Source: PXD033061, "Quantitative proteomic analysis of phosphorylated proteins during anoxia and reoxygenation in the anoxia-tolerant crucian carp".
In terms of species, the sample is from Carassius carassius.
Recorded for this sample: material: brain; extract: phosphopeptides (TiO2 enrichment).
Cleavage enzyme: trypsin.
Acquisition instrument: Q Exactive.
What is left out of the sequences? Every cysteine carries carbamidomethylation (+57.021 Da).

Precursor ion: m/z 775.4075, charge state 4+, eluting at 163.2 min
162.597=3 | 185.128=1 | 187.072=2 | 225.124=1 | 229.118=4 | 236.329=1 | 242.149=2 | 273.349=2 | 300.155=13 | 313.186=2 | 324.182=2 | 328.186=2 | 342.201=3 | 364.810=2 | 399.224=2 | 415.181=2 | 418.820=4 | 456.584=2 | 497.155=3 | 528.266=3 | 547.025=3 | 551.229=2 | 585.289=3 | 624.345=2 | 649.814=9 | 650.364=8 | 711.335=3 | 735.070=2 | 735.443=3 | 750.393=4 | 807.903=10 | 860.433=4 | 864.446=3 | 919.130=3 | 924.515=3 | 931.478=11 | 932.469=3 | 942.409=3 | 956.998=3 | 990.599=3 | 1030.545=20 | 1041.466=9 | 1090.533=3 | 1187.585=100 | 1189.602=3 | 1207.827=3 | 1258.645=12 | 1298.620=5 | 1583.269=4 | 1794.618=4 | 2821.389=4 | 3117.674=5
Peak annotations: [(185.13, "int(LA)"), (187.07, "int(DA)"), (229.12, "int(LD)"), (242.15, "int(IQ)"), (300.16, "int(IDA)"), (313.19, "int(AIQ)"), (328.19, "int(VLD)"), (342.20, "int(LDL)"), (399.22, "int(AVLD)"), (585.29, "y10-H2O^2+"), (649.81, "y11-NH3^2+"), (750.39, "y13^2+"), (807.90, "y14^2+"), (860.43, "b8"), (864.45, "y15^2+"), (931.48, "b9"), (1030.55, "b10"), (1090.53, "y9"), (1187.59, "y10"), (1258.65, "b12"), (1298.62, "y11-NH3")]
Proposed sequence: DKEISSSLAVLDLIDAIQPGCVHYDLVK, probability 0.90
Formula: C137H224N34O45S
Theoretical neutral mass: 3097.6006 Da
Precursor error: +0.1 ppm
Share of listed intensity explained: 69%
Backbone bonds with an ion: 9 of 27
Source protein: Plastin-3 (LOC113113396, A0A6P6QPL8)
Order taken from the database: D1-L8, L11-D12, A16-Q18, G20-K28